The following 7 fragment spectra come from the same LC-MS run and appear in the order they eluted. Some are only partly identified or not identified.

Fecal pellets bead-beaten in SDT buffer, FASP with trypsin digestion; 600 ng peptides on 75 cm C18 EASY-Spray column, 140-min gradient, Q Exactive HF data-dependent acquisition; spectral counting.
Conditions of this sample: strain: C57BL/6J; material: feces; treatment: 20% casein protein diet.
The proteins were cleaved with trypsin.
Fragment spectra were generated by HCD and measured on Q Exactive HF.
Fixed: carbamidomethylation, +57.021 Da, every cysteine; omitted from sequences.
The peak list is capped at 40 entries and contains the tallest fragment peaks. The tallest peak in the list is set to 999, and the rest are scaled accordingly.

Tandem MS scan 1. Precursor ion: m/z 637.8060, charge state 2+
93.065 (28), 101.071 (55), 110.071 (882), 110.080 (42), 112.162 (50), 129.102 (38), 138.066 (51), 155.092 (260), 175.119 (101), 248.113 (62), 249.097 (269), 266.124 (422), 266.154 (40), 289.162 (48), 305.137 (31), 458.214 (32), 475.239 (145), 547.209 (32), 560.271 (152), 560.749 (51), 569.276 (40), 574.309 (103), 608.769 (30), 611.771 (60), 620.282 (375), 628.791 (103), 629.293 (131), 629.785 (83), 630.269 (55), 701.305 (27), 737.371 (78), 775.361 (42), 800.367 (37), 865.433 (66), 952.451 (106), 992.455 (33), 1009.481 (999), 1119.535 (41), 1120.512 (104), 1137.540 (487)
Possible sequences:
  HQGSQYVWNR, 0.99
Fragment annotation:
mz,ion
1009.481,y8
110.071,immonium H
1137.540,y9
266.124,b2
249.097,b2-17
560.271,y9-18(2+)
475.239,y3
629.293,parent-17(2+)
952.451,y7
1120.512,y9-17
574.309,y4
628.791,parent-18(2+)
175.119,y1
737.371,y5
865.433,y6
248.113,b2-18
101.071,immonium Q
289.162,y2
1119.535,y9-18
569.276,y9(2+)
800.367,b7
992.455,y8-17
458.214,y3-17
305.137,b3-18
701.305,b6

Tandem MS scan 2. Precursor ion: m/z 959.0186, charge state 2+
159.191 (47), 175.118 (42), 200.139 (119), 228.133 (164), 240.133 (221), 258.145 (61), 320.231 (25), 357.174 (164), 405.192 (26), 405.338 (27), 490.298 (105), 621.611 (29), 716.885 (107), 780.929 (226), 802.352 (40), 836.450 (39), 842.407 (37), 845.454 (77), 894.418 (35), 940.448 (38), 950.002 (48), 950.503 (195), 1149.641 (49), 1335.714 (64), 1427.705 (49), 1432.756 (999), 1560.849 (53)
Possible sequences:
  NIEKPGETTTLKDTTIR, 0.90
Fragment annotation:
mz,ion
1432.756,y13
780.929,y14(2+)
240.133,internal-EK-18
950.503,parent-17(2+)
357.174,b3
228.133,b2
200.139,a2
716.885,y13(2+)
490.298,y4
845.454,y15(2+)
1335.714,y12
258.145,internal-EK
1560.849,y14
1149.641,y10
950.002,parent-18(2+)
175.118,y1
836.450,y15-18(2+)

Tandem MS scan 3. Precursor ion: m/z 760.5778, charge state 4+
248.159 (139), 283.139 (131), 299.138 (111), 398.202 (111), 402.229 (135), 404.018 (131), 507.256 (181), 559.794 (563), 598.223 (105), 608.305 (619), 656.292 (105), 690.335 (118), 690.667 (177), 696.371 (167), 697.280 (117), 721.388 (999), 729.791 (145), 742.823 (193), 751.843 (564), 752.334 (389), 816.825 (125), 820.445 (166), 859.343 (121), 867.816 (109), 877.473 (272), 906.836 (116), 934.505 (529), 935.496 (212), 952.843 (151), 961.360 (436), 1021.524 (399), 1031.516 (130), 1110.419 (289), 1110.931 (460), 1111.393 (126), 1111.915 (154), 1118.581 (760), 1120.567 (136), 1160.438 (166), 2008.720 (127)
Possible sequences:
  GMM[+15.9949]CQDHSCKPGQVCEPSGGVLTCVTK, 0.45
  GM[+15.9949]MCQDHSCKPGQVCEPSGGVLTCVTK, 0.45
Too few site-determining ions to place the modification firmly.
Fragment annotation (first sequence):
mz,ion
721.388,y6
1118.581,y11
608.305,y5
559.794,y11(2+)
934.505,y9
961.360,b16(2+)
1021.524,y10
1110.419,b20(2+)
877.473,y8
507.256,y4
820.445,y7
952.843,b16-17(2+)
248.159,y2
283.139,internal-PGQ
816.825,b14(2+)
398.202,internal-PSGGV
598.223,b15(3+)

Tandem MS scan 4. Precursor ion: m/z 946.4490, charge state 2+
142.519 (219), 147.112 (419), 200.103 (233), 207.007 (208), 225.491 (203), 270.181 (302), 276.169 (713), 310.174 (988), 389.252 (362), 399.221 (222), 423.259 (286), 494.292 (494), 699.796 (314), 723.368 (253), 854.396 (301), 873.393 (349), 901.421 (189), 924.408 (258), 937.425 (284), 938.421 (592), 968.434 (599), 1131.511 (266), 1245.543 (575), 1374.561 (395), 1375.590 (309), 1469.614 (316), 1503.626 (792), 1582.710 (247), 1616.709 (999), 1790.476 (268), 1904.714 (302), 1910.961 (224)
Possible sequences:
  FKLEENYNMNDALYK, 0.99
Fragment annotation:
mz,ion
1616.709,y13
310.174,y2
1503.626,y12
276.169,b2
968.434,y8
1245.543,y10
494.292,y4
147.112,y1
389.252,b3
873.393,b14(2+)
1469.614,b12
699.796,b11(2+)
854.396,y7
423.259,y3
937.425,parent-18(2+)
1131.511,y9
723.368,y6
1582.710,b13

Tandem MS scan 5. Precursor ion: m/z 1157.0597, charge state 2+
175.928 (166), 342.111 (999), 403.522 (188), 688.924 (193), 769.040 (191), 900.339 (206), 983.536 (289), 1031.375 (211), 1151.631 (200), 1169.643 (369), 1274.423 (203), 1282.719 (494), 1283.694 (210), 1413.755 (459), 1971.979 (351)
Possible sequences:
  LSGKPTNVSVSVIMSEGDGICY, 0.60
Fragment annotation:
mz,ion
342.111,y2
1282.719,b13
1413.755,b14
1169.643,b12
1971.979,b20
983.536,b10
1031.375,y9
900.339,y8
1151.631,b12-18

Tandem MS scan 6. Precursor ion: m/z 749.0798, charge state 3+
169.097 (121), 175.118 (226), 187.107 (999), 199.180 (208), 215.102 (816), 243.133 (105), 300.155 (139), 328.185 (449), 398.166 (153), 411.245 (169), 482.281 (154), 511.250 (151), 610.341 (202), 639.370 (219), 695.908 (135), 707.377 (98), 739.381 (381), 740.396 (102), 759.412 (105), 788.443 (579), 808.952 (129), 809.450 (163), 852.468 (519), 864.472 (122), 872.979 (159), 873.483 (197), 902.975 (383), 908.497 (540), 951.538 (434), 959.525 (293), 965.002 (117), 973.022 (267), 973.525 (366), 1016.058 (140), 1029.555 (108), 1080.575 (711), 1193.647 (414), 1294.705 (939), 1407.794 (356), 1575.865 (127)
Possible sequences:
  DVILDNPALTLEVLEQAHVR, 0.99
Fragment annotation:
mz,ion
187.107,a2
1294.705,b12
215.102,b2
1080.575,y9
788.443,y14(2+)
852.468,y7
328.185,b3
951.538,y8
1193.647,y10
902.975,y16(2+)
739.381,y6
1407.794,y12
959.525,y17(2+)
175.118,y1
610.341,y5
411.245,y3
482.281,y4
398.166,internal-DNPA
1016.058,y18(2+)
1575.865,y14
169.097,internal-PA
243.133,internal-LE

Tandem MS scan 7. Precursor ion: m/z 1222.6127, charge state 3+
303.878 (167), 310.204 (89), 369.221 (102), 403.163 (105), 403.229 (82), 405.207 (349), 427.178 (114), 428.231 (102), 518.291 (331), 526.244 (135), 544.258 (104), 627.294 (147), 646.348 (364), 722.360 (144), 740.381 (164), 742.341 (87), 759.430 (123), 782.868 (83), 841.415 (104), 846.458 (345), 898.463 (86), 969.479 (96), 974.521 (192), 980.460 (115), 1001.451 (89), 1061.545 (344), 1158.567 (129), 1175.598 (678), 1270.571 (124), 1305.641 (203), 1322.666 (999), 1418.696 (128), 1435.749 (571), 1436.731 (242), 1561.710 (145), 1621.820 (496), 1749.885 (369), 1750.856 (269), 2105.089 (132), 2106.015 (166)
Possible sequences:
  ELDSVTLTCLSNDIGANIQWLFNSQSLQLTER, 0.90
Fragment annotation:
mz,ion
1322.666,y11
1175.598,y10
1435.749,y12
1621.820,y13
1749.885,y14
646.348,y5
405.207,y3
846.458,y7
1061.545,y9
518.291,y4
1305.641,y11-17
974.521,y8
740.381,b7-18
627.294,b6-18
526.244,b5-18
2105.089,y18
1158.567,y10-17
759.430,y6
427.178,b4-18
841.415,b8-18
544.258,b5
1001.451,b9-18